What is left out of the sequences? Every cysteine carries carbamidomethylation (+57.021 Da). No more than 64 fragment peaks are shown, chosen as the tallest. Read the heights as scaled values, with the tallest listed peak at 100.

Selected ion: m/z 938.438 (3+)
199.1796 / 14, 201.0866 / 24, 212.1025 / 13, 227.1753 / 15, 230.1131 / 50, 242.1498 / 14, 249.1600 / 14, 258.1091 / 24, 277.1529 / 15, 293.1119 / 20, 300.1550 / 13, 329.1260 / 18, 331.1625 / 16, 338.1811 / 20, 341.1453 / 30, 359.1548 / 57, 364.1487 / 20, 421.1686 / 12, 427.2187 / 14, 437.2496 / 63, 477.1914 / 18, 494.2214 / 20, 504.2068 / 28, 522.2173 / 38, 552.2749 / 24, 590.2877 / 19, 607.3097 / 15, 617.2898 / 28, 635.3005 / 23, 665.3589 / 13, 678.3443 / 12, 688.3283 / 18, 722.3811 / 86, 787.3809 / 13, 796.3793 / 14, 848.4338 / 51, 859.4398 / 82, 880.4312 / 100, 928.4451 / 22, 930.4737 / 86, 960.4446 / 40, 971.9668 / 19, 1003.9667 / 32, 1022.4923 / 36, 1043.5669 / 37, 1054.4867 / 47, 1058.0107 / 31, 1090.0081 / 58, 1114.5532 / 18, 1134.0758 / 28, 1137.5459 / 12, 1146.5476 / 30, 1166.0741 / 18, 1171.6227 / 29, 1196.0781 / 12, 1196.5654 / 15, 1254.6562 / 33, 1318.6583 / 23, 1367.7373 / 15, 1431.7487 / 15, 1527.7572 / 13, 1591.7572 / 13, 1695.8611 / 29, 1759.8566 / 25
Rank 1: TGAEYLATSCPACLM[+15.9949]QLAHGLDVYR [0.99]
Molecular formula: C120H189N33O39S3 | Calculated mass: 2812.2983 Da | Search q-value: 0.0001 | Measured neutral mass: 2812.292 Da | Order not shown by the fragments: T1-A3, P11-A12, Y24-R25
Peaks accounted for: 201.0866 [int(AE)], 212.1025 [b_3-H2O], 230.1131 [b_3], 242.1498 [int(QL)], 249.1600 [int(YL-CO)], 258.1091 [int(GAE)], 277.1529 [int(YL)], 293.1119 [int(EY)], 329.1260 [int(CPA)], 331.1625 [a_4], 338.1811 [y_2], 341.1453 [b_4-H2O], 359.1548 [b_4], 364.1487 [int(AEY)], 421.1686 [int(GAEY)], 437.2496 [y_3], 494.2214 [a_5], 504.2068 [b_5-H2O], 522.2173 [b_5], 552.2749 [y_4], 607.3097 [a_6], 617.2898 [b_6-H2O], 635.3005 [b_6], 665.3589 [y_5], 688.3283 [b_7-H2O], 722.3811 [y_6], 787.3809 [y_13-H2O 2+], 796.3793 [y_13 2+], 848.4338 [y_15-CH4SO 2+], 859.4398 [y_7], 880.4312 [y_15 2+], 928.4451 [y_16-CH4SO 2+], 930.4737 [y_8], 960.4446 [y_16 2+], 971.9668 [y_17-CH4SO 2+], 1003.9667 [y_17 2+], 1022.4923 [y_18-CH4SO 2+], 1043.5669 [y_9], 1054.4867 [y_18 2+], 1058.0107 [y_19-CH4SO 2+], 1090.0081 [y_19 2+], 1114.5532 [y_20-CH4SO 2+], 1137.5459 [y_20-H2O 2+], 1146.5476 [y_20 2+], 1171.6227 [y_10], 1254.6562 [y_11-CH4SO], 1318.6583 [y_11], 1367.7373 [y_12-CH4SO], 1431.7487 [y_12], 1591.7572 [y_13], 1695.8611 [y_15-CH4SO], 1759.8566 [y_15]

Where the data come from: Organism(s): Moorella thermoacetica ATCC 39073. The sample: strain: ATCC 39073; material: spores; treatment: sporulation at 55 °C; medium: meat liver agar; extract: total spore protein extract. The sample was digested using trypsin. MS2 spectra: HCD, acquired on Exactive Plus.